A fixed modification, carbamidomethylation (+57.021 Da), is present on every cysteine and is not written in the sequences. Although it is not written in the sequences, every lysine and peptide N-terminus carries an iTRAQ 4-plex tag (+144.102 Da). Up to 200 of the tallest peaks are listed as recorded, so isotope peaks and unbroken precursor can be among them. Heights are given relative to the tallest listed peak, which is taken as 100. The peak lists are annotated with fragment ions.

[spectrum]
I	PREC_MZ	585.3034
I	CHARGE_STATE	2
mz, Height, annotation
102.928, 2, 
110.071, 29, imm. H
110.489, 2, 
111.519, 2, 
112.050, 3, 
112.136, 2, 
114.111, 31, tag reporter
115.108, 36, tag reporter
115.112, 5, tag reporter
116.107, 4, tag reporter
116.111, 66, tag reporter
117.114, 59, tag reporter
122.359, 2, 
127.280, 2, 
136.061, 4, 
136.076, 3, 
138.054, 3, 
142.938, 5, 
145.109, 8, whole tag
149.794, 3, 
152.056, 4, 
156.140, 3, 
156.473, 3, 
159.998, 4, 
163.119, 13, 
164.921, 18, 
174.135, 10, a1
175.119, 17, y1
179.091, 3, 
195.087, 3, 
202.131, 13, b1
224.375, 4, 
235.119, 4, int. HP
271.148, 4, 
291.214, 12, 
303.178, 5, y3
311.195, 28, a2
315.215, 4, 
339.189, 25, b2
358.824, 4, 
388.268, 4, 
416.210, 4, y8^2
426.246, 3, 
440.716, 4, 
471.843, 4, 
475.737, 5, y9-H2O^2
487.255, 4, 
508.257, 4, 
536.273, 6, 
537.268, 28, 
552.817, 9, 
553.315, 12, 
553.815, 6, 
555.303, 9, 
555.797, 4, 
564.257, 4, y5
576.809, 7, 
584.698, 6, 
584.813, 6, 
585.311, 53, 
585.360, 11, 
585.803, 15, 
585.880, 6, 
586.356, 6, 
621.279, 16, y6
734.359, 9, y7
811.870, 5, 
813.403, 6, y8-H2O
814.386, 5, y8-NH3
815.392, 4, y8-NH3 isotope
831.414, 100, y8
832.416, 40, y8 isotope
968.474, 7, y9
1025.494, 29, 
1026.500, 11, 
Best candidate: GHPLGCTGAR
ID confidence: 99%
Theoretical neutral mass: 1168.5893 Da
Explained intensity: 60%
Bonds covered: 7 of 9
Termini: one end was not made by the enzyme
Residues the ladder does not order: C6-T7, G8-A9

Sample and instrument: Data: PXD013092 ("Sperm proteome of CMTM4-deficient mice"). The sample material stems from Mus musculus. Recorded for this sample: material: sperm; itraq mix: Cmtm4 knockout and wild type. Enzymatic digestion was performed using trypsin. Measurements were performed with Q Exactive as the instrument.